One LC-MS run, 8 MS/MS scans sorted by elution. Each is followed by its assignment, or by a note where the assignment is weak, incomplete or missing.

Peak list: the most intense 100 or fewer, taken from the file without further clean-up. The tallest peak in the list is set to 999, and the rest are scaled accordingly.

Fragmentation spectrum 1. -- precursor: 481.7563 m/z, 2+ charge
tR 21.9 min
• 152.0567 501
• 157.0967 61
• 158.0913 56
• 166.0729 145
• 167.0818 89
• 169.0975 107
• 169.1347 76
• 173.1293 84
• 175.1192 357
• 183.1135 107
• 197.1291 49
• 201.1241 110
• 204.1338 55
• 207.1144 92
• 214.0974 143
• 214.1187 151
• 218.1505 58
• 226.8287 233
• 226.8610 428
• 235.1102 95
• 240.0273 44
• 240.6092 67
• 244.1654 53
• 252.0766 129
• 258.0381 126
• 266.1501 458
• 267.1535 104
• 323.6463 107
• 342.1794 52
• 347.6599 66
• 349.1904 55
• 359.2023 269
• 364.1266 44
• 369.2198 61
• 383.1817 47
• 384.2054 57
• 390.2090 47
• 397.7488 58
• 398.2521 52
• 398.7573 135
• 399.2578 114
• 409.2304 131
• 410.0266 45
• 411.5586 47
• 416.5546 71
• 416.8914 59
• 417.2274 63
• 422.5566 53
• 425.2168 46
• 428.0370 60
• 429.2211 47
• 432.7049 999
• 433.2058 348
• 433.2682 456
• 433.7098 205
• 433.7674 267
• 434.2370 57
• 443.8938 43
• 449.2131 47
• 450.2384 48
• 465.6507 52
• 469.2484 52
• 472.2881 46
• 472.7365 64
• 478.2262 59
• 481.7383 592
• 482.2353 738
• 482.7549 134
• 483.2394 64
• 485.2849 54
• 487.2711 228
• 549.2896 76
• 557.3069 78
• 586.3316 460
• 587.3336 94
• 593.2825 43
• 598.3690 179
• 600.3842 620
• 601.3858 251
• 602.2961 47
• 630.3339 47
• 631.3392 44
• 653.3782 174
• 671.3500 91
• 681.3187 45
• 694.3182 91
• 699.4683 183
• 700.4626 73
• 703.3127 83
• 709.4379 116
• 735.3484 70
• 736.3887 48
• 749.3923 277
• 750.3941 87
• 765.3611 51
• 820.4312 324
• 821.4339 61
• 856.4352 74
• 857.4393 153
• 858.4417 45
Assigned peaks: y1 +R = 175.12, y4 +TDS = 478.23, b4 = 485.28, b5 +T = 586.33, y1-NH3 = 158.09, y5-H2O(2+) = 323.65, b6-H2O(2+) = 342.18, b5 iso1 = 587.33
Best candidate: GLKWTDSR
Match confidence: moderate, 80%
Precursor neutral mass: 961.498 Da

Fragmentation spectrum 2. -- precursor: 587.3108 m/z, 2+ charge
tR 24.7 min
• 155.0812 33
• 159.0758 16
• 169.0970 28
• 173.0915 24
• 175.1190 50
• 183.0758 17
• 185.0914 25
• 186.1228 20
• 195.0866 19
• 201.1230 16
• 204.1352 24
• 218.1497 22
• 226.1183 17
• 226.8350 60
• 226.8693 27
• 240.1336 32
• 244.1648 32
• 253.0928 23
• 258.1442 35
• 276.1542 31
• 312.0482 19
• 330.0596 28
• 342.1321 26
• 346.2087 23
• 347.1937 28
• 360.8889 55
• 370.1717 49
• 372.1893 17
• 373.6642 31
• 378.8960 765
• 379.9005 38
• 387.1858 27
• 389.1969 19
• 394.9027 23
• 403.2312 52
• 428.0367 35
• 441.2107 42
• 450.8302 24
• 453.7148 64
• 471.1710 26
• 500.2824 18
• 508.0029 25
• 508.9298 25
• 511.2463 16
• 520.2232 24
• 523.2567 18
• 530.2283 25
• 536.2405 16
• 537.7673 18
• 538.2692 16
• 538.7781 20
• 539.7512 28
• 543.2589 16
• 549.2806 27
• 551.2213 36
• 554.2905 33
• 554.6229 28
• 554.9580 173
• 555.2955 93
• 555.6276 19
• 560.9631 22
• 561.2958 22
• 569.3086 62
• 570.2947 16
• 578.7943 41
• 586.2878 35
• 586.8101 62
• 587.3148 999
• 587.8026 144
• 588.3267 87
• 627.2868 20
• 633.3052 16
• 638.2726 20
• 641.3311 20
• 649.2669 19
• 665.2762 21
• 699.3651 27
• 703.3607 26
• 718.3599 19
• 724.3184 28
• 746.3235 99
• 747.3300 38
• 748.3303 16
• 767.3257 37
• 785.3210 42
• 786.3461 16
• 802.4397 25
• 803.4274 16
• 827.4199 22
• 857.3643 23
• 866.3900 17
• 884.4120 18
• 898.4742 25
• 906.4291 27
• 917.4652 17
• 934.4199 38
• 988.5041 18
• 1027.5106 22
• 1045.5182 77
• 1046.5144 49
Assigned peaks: y2 +EK = 276.15, y3 +A = 347.19, y6 +DLQ = 703.36, y7 +V = 802.44, y8 +D = 917.47, y9 +A = 988.50, y10 +G = 1045.52, y10(2+) = 523.26, b2 +KG = 186.12, b4 +AD = 372.19, b7 +VDL = 699.37, b8 +Q = 827.42, b9 +A = 898.47, b10 +E = 1027.51, y2-H2O = 258.14, b2-NH3 = 169.10, b3-NH3 = 240.13, prec-NH3(2+) = 578.79, y10 iso1 = 1046.51
Best candidate: KGADVDLQAEK
Match confidence: high, 90%
Calculated mass: 1172.6037 Da; Species: Escherichia coli; Precursor neutral mass: 1172.607 Da

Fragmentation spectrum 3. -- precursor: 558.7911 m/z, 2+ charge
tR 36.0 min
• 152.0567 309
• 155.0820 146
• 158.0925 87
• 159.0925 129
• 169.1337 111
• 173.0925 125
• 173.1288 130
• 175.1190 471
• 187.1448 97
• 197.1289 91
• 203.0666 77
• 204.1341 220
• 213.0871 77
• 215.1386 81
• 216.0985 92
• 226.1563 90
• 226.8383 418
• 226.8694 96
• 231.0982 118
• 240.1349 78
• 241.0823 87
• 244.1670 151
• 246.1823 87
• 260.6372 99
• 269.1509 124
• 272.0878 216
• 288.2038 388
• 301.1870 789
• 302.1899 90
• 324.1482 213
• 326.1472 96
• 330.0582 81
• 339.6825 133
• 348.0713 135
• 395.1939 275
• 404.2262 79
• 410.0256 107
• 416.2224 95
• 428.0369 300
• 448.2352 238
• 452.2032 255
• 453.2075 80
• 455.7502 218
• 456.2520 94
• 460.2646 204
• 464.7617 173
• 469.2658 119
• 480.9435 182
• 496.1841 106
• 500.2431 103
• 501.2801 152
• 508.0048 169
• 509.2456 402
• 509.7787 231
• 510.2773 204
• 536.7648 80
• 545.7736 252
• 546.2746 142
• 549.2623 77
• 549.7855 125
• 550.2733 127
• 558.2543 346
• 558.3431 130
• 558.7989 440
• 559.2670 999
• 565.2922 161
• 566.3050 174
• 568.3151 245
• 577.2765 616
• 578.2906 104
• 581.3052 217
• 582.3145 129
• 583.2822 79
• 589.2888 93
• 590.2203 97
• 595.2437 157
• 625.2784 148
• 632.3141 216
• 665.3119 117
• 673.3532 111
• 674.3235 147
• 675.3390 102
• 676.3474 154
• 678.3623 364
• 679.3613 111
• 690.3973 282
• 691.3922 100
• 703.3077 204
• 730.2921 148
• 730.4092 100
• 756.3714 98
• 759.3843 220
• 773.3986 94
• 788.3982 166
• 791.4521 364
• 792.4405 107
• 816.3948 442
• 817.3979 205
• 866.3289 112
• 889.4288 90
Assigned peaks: y2 +GK = 204.13, y3 +P = 301.19, b5 = 590.22, b6 +L = 703.31, b7 +I = 816.39, a7 = 788.40, prec-H2O(2+) = 549.79, prec-NH3(2+) = 550.27, y3 iso1 = 302.19, b7 iso1 = 817.40
Best candidate: KGEC(cam)DLIPGK
Match confidence: high, 90%
Calculated mass: 1115.5645 Da; Precursor neutral mass: 1115.568 Da

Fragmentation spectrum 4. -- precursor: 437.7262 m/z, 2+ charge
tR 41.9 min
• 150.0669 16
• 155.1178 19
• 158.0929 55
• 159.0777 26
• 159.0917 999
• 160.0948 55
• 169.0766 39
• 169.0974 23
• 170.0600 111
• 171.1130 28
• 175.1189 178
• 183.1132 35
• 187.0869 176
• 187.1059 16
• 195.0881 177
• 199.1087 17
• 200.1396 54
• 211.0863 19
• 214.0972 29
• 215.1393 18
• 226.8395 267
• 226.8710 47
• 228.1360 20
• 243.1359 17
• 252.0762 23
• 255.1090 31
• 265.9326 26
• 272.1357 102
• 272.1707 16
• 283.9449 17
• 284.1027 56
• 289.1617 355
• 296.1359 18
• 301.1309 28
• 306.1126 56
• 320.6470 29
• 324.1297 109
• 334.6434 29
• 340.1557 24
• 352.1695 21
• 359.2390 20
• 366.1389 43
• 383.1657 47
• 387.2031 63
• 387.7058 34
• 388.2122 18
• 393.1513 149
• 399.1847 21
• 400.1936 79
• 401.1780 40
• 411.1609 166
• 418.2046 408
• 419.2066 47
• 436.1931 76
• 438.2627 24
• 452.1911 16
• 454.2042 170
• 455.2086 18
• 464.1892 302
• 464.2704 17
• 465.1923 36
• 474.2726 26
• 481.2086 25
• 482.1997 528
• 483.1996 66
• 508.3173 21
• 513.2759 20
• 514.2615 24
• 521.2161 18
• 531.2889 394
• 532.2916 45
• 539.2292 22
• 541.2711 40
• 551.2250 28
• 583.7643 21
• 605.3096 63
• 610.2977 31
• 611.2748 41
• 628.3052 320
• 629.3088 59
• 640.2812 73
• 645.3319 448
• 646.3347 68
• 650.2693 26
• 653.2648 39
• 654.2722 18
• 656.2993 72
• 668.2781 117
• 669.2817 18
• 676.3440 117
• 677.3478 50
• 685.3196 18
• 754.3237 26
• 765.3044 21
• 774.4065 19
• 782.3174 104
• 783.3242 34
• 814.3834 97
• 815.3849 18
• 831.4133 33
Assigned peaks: y1 +R = 175.12, y3 +AL = 359.24, y4 +D = 474.27, y5 +M = 605.31, y6 +A = 676.34, y7(2+) +P = 387.20, b2 +TP = 199.11, b4 +AM = 401.18, y1-NH3 = 158.09, a2 = 171.11, y7(2+) iso1 = 387.71, y6 iso1 = 677.35
Best candidate: TPAMDALR
Match confidence: high, 90%
Calculated mass: 873.4378 Da; Precursor neutral mass: 873.438 Da

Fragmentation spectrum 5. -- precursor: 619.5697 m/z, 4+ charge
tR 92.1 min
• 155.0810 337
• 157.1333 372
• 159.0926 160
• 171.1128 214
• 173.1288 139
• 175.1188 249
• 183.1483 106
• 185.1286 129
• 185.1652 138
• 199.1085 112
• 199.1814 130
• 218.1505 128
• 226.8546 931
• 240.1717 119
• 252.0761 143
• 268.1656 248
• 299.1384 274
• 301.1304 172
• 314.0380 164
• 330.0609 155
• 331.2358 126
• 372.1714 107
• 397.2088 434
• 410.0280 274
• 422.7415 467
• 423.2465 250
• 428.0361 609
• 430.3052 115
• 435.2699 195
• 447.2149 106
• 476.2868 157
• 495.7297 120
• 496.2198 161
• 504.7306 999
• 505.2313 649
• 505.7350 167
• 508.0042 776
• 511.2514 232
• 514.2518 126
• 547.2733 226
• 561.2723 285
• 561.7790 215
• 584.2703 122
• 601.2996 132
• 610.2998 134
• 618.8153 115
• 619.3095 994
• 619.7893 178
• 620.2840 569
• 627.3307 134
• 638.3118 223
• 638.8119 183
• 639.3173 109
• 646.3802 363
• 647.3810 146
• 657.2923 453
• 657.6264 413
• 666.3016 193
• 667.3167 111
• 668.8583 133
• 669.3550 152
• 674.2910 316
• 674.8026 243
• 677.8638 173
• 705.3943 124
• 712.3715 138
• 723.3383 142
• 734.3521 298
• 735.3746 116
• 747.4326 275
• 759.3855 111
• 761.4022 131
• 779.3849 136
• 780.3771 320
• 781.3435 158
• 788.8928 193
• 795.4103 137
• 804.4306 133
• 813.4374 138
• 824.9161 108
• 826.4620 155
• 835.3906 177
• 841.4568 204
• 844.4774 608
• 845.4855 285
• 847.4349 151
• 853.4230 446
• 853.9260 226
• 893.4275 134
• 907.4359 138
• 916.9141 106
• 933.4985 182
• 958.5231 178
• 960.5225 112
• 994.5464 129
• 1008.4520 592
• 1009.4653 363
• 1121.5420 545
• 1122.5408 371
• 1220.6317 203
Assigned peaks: y2 +AK = 218.15, y3 +L = 331.24, y4 +V = 430.31, y6 +SE = 646.38, y7 +T = 747.43, y8 +P = 844.48, y8(2+) = 422.74, y9 +N = 958.52, y13(2+) = 677.86, b5 = 666.30, b6 +L = 779.38, b7 +N = 893.43, b7(2+) = 447.21, b8 +D = 1008.45, b8(2+) = 504.73, b9 +I = 1121.54, b9(2+) = 561.27, b11(2+) +PG = 638.31, b13(2+) +LE = 759.39, y8-H2O = 826.46, y13-H2O(2+) = 668.86, y13-NH3(2+) = 669.36, b8-H2O(2+) = 495.73, b8-NH3(2+) = 496.22, internal-IPG = 268.17, internal-PGLE = 397.21, internal-PGLEN = 511.25, internal-PTSEV = 514.25, y8(2+) iso1 = 423.25, b8(2+) iso1 = 505.23, b8(2+) iso2 = 505.74, b9(2+) iso1 = 561.78, b11(2+) iso1 = 638.81, b11(2+) iso2 = 639.32, y6 iso1 = 647.38, y8 iso1 = 845.49, b9 iso1 = 1122.54
Best candidate: LDHHYLNDIPGLENPTSEVLAK
Match confidence: very high, 99%
Calculated mass: 2474.2442 Da; Precursor neutral mass: 2474.250 Da

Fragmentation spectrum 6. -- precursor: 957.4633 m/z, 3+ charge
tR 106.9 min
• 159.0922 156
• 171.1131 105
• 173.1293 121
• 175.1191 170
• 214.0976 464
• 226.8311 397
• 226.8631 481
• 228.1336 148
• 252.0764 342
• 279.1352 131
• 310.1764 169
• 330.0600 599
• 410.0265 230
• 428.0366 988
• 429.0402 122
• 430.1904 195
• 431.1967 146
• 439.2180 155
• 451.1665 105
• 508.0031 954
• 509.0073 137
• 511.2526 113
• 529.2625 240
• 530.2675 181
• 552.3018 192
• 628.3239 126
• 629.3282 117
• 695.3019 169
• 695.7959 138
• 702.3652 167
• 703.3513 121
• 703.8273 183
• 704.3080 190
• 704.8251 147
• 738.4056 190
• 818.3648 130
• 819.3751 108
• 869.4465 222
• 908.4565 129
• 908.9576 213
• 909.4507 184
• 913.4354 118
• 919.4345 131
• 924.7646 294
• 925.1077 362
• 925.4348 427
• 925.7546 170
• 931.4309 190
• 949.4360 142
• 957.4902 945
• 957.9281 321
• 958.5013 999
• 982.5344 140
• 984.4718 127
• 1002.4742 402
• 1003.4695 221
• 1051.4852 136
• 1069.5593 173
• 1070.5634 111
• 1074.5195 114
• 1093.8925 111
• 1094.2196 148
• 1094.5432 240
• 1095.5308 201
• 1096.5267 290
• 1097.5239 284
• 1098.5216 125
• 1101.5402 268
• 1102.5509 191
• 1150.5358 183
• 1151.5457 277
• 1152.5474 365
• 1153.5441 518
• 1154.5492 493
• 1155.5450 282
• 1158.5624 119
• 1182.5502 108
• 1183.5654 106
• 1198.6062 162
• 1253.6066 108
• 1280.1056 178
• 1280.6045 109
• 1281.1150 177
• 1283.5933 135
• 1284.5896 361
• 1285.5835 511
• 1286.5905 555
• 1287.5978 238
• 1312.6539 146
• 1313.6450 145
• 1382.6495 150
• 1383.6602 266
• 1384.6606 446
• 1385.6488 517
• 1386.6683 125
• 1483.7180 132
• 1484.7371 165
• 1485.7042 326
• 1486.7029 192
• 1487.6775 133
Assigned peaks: y2 +YK = 310.18, y3 +E = 439.22, y4 +I = 552.30, y6 +SV = 738.41, y7 +M = 869.45, y8 +L = 982.53, y9 +S = 1069.56, y10 +E = 1198.61, y11 +N = 1312.65, b8 = 931.43, b9 +A = 1002.47, b10 +V = 1101.54, b11 +G = 1158.56, b8-H2O = 913.44, b9-H2O = 984.47, b9 iso1 = 1003.47, y9 iso1 = 1070.56, b10 iso1 = 1102.55
Best candidate: ELGMHSYLAVGQGSQNESLMSVIEYK
Match confidence: very high, 99%
Calculated mass: 2869.3626 Da; Species: Escherichia coli; Precursor neutral mass: 2869.368 Da

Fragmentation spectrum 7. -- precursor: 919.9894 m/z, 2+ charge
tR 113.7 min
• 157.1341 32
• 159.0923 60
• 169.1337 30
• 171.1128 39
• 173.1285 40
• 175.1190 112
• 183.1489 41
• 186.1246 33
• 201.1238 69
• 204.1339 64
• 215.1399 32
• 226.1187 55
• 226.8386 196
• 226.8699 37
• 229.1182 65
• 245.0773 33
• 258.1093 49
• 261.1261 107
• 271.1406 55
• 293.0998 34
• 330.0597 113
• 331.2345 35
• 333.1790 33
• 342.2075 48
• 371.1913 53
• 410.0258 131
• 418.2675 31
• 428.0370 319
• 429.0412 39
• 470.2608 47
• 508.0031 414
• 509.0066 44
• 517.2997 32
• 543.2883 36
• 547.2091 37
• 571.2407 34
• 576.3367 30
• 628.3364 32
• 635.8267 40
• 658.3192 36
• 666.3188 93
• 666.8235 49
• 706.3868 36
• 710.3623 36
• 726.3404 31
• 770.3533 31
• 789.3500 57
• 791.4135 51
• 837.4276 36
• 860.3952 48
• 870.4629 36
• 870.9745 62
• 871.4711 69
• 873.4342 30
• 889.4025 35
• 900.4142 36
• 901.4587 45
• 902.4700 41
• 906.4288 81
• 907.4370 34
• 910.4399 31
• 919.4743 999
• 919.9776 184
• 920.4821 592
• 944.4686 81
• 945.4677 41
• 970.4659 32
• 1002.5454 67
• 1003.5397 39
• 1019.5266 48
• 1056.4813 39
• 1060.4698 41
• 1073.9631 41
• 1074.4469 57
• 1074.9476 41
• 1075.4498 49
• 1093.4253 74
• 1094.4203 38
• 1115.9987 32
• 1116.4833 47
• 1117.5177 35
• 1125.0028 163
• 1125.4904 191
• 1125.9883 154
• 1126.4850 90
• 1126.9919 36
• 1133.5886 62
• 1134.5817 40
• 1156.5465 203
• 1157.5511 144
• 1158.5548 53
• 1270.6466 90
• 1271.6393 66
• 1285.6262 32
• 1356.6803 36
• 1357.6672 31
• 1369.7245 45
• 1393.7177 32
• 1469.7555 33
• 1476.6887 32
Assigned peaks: y2 +GK = 204.13, y3 +E = 333.18, y5 +AL = 517.30, y10 = 1002.55, y11 +M = 1133.59, y12 +H = 1270.65, y12(2+) = 635.83, y13 +V = 1369.72, b3 +GAE = 258.11, b4 +I = 371.19, b5 +V = 470.26, b7 +VH = 706.39, b8 +M = 837.43, b14 = 1393.72, y2-H2O = 186.12, y12 iso1 = 1271.64
Best candidate: GAEIVVHMGIDTVALEGK
Match confidence: high, 90%
Calculated mass: 1837.9608 Da; Species: Escherichia coli; Precursor neutral mass: 1837.964 Da

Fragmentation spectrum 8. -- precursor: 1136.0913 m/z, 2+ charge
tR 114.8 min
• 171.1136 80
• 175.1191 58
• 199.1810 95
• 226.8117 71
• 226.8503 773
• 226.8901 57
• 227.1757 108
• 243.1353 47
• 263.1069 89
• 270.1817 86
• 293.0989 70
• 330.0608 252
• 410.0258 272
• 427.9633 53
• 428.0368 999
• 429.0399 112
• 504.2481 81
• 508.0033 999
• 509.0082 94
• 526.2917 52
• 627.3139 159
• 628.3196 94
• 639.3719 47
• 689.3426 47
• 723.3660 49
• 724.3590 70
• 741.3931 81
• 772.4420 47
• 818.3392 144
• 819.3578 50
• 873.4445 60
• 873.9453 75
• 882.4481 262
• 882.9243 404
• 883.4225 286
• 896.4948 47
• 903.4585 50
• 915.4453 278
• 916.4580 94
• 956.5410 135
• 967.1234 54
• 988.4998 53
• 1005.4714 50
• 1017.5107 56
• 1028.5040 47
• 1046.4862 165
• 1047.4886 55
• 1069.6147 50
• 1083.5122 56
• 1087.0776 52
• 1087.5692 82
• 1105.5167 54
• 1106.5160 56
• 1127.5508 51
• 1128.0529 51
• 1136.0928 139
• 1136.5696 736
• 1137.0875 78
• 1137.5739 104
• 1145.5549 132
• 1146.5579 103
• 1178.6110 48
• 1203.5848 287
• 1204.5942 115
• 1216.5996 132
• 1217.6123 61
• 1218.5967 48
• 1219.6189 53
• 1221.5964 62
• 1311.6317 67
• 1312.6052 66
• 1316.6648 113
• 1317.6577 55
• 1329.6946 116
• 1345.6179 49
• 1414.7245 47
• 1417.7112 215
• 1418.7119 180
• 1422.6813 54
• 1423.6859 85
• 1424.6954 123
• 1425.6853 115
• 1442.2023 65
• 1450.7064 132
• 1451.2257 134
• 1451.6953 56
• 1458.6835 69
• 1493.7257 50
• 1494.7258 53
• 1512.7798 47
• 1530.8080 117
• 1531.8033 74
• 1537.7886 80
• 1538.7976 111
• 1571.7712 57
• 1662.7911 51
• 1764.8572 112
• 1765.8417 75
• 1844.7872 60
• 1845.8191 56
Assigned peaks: y1 +R = 175.12, y7 = 772.44, y8 +M = 903.46, y9 +N = 1017.51, y11 +GE = 1203.58, y12 +L = 1316.66, y13 +T = 1417.71, y14 +I = 1530.81, b7 = 741.39, y14-H2O = 1512.78, b7-H2O = 723.37, b7-NH3 = 724.36, prec-NH3(2+) = 1127.55, prec(2+) = 1136.09, prec-NH3(2+) iso1 = 1128.05, y11 iso1 = 1204.59, y12 iso1 = 1317.66, y13 iso1 = 1418.71, y14 iso1 = 1531.80
Best candidate: NTPVSELITLGENMGLENLAR
Match confidence: high, 90%
Calculated mass: 2270.1576 Da; Species: Escherichia coli; Precursor neutral mass: 2270.168 Da

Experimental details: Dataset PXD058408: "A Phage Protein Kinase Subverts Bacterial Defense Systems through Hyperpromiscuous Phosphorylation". The sample originates from Escherichia coli. Cells were lysed in guanidinium buffer, proteins precipitated on filter plates and digested with trypsin, and phosphopeptides enriched with Fe-NTA beads. Sample details: material: cells. Proteolytic enzyme: trypsin. Method used for fragmentation: HCD.